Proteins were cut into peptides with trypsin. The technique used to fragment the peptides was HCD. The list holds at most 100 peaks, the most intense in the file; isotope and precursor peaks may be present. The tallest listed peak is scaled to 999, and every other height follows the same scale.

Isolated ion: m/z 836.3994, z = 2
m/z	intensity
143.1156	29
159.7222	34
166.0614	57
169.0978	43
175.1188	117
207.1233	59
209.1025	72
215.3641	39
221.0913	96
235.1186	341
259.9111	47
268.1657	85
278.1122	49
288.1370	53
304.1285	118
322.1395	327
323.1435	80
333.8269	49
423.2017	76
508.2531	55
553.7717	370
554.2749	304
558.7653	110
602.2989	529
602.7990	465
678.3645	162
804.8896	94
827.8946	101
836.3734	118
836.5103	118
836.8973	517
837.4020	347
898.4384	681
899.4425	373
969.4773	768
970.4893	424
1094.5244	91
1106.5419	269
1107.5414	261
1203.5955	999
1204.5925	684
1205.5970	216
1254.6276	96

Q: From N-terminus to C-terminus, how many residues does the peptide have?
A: It has 15 residues.

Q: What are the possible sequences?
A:
1) YGTFPHAGYGLGFER: 0.99

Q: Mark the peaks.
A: 175.1188 y1; 207.1233 int PH-CO; 209.1025 int HA; 221.0913 b2; 235.1186 int PH; 278.1122 int GYG; 304.1285 b3-H2O; 322.1395 b3; 323.1435 b3 M+1; 508.2531 y4; 553.7717 y10++; 554.2749 y10++ M+1; 602.2989 y11++; 602.7990 y11++ M+1; 678.3645 y6; 827.8946 prec-NH3++; 898.4384 y8; 899.4425 y8 M+1; 969.4773 y9; 970.4893 y9 M+1; 1106.5419 y10; 1107.5414 y10 M+1; 1203.5955 y11; 1204.5925 y11 M+1; 1205.5970 y11 M+2